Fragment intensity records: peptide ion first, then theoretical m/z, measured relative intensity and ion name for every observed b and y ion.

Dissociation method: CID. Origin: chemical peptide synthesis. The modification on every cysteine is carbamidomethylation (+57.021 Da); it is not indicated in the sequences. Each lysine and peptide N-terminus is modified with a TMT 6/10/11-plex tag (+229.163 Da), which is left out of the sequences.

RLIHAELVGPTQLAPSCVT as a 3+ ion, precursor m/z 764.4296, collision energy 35
475.293 3 b6++ | 531.835 4 b7++ | 563.249 26 y5+ | 581.369 12 b8++ |
609.880 8 b9++ | 634.286 8 y6+ | 708.930 3 b11++ | 747.371 2 y7+ |
772.959 5 b12++ | 829.501 18 b13++ | 865.020 100 b14++ | 913.546 1 b15++ |
957.062 6 b16++ | 1037.078 11 b17++ | 1073.530 1 y10+ | 1086.612 5 b18++ |
1130.551 5 y11+

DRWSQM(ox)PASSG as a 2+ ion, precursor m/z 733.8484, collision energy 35
345.197 43 b1+ | 418.193 43 y5+ | 451.738 14 b5++ | 501.298 21 b2+ |
525.255 43 b6++ | 565.229 14 y6+ | 573.782 14 b7++ | 609.300 86 b8++ |
652.816 100 b9++ | 687.378 43 b3+ | 693.287 100 y7+ | 696.332 71 b10++ |
774.410 7 b4+ | 902.468 29 b5+ | 1049.504 50 b6+ | 1122.500 29 y10+

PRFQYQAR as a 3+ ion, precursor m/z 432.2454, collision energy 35
175.119 32 y1+ | 187.611 2 y3++ | 242.166 16 b2++ | 246.156 11 y2+ |
269.143 5 y4++ | 315.700 7 b3++ | 327.223 5 b1+ | 333.172 5 y5++ |
374.215 30 y3+ | 379.729 18 b4++ | 406.706 29 y6++ | 461.261 21 b5++ |
483.324 6 b2+ | 484.757 7 y7++ | 525.290 100 b6++ | 537.278 52 y4+ |
560.809 57 b7++ | 630.393 17 b3+ | 665.337 9 y5+ | 758.451 1 b4+ |
812.405 9 y6+ | 921.514 2 b5+ | 1049.573 1 b6+

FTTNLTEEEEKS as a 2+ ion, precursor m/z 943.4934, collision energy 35
377.239 13 b1+ | 463.308 21 y2+ | 478.286 9 b2+ | 579.334 9 b3+ |
592.350 16 y3+ | 597.309 3 y8++ | 654.330 8 y9++ | 693.377 21 b4+ |
721.393 21 y4+ | 755.378 7 y11++ | 806.461 27 b5+ | 850.436 24 y5+ |
890.972 100 b11++ | 907.509 29 b6+ | 979.478 12 y6+ | 1036.551 20 b7+ |
1080.526 31 y7+ | 1165.594 17 b8+ | 1193.610 16 y8+ | 1294.636 15 b9+ |
1307.653 14 y9+ | 1408.700 14 y10+ | 1423.679 17 b10+ | 1509.748 16 y11+

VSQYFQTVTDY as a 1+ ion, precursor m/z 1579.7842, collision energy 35
544.329 9 b3+ | 707.393 18 b4+ | 854.461 23 b5+ | 982.520 38 b6+ |
1083.567 39 b7+ | 1164.521 42 y9+ | 1182.636 48 b8+ | 1251.553 1 y10+ |
1283.683 24 b9+ | 1398.710 100 b10+

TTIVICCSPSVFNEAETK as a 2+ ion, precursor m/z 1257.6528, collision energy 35
376.276 8 y1+ | 432.266 13 b2+ | 477.323 16 y2+ | 545.350 40 b3+ |
606.366 8 y3+ | 644.418 93 b4+ | 675.859 2 y10++ | 677.403 27 y4+ |
757.502 76 b5+ | 806.446 5 y5+ | 879.405 2 y13++ | 917.533 35 b6+ |
920.489 21 y6+ | 1042.024 3 y16++ | 1067.557 54 y7+ | 1077.563 29 b7+ |
1164.595 61 b8+ | 1166.625 13 y8+ | 1348.680 4 b10+ | 1350.710 96 y10+ |
1437.742 57 y11+ | 1447.749 27 b11+ | 1594.817 13 b12+ | 1597.773 39 y12+ |
1708.860 7 b13+ | 1757.804 100 y13+ | 1837.903 15 b14+ | 1870.888 78 y14+ |
1908.940 7 b15+ | 1969.956 29 y15+